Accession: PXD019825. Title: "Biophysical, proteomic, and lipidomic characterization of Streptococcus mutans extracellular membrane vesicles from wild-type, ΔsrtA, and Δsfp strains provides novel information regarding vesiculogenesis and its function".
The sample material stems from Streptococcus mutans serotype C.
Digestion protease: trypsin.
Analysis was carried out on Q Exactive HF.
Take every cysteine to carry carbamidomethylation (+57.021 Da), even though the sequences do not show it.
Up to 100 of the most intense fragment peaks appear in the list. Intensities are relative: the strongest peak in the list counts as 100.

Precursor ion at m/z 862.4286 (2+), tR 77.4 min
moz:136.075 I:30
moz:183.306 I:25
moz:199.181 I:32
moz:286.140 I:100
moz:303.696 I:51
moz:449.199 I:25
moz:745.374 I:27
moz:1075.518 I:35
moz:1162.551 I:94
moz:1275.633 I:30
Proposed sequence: DGIYLSTQTGAFHWK, 90%
Formula: C80H114N20O23; Precursor error: +3.5 ppm; Intensity explained: 76%; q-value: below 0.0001
Annotation:
  136.08 imm. Y
  286.14 b(3)
  449.20 b(4)
  745.37 y(6)
  1075.52 y(9)
  1162.55 y(10)
  1275.63 y(11)